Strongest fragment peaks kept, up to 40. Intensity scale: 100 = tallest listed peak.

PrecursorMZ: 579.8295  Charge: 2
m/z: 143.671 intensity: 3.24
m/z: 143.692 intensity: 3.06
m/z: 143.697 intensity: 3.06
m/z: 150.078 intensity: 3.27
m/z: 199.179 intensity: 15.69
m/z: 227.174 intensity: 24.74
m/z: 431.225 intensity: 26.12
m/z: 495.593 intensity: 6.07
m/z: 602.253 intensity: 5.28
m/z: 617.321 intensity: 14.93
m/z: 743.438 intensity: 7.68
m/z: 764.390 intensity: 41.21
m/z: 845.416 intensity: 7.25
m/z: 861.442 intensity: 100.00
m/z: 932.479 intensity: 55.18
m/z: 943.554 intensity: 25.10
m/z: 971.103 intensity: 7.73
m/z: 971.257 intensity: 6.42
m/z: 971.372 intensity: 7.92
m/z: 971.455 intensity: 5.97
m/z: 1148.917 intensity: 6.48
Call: LLAPFENNLK
How sure: 0.90
Mods: none; Theoretical neutral mass: 1157.6445 Da; Error: -0.0 ppm; Matched intensity: 75%; Bond coverage: 4 of 9; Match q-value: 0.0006; Measured neutral mass: 1157.644 Da
Fragment assignments:
m/z: 143.671 intensity: 3.24 annotation: ?
m/z: 143.692 intensity: 3.06 annotation: ?
m/z: 143.697 intensity: 3.06 annotation: ?
m/z: 150.078 intensity: 3.27 annotation: ?
m/z: 199.179 intensity: 15.69 annotation: a2
m/z: 227.174 intensity: 24.74 annotation: b2
m/z: 431.225 intensity: 26.12 annotation: y7++
m/z: 495.593 intensity: 6.07 annotation: ?
m/z: 602.253 intensity: 5.28 annotation: internal PFENN
m/z: 617.321 intensity: 14.93 annotation: y5
m/z: 743.438 intensity: 7.68 annotation: ?
m/z: 764.390 intensity: 41.21 annotation: y6
m/z: 845.416 intensity: 7.25 annotation: ?
m/z: 861.442 intensity: 100.00 annotation: y7
m/z: 932.479 intensity: 55.18 annotation: y8
m/z: 943.554 intensity: 25.10 annotation: ?
m/z: 971.103 intensity: 7.73 annotation: ?
m/z: 971.257 intensity: 6.42 annotation: ?
m/z: 971.372 intensity: 7.92 annotation: ?
m/z: 971.455 intensity: 5.97 annotation: ?
m/z: 1148.917 intensity: 6.48 annotation: ?

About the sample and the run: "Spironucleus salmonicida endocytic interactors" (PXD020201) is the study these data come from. Sample organism: Spironucleus salmonicida. Experimental condition: extract: native anti-HA co-immunoprecipitation eluate. Proteins were cut into peptides with trypsin. Note that the instrument was Orbitrap Fusion Lumos.